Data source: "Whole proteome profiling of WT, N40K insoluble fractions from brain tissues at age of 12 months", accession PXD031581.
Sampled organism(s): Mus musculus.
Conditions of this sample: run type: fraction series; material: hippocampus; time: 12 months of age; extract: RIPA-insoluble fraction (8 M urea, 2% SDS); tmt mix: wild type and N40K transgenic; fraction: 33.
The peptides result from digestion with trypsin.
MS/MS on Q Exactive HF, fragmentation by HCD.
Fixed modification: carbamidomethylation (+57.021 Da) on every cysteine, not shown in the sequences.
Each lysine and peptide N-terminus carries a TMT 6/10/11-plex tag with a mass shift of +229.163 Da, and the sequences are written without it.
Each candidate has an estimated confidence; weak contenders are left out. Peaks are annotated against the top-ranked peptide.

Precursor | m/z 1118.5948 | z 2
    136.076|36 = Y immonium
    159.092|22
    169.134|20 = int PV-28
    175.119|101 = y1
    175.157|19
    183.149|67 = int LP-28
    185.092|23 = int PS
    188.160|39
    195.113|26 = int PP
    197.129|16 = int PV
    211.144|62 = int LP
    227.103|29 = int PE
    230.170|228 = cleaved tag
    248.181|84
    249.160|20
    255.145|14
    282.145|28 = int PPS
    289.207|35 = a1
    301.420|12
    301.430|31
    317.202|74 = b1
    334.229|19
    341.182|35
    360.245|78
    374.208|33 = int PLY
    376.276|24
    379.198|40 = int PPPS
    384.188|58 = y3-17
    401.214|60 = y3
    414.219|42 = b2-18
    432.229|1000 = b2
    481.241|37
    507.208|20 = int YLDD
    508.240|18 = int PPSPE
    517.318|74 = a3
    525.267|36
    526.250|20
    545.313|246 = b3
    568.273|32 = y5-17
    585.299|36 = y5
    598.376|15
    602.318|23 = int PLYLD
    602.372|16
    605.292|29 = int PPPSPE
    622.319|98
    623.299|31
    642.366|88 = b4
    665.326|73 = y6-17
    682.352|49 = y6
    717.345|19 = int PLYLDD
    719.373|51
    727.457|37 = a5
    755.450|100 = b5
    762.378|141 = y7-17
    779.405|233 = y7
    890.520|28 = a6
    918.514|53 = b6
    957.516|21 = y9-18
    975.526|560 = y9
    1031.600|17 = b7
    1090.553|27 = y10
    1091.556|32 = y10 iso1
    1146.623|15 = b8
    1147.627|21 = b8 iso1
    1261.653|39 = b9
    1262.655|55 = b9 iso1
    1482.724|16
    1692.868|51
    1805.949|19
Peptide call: SDLPLYLDDPVPPPSPER
Probability: 0.99
Alternative assignments: none found
PTMs: only the fixed ones
Formula: C99[13C]4H159N22[15N]O32
Calculated mass: 2235.1626 Da
Mass error: +5.6 ppm
Intensity explained: 84%
Bonds covered: 14 of 17
From protein: IQ motif and SEC7 domain-containing protein 2 (Iqsec2, Q5DU25)
Location: 504-521
Organism: Mus musculus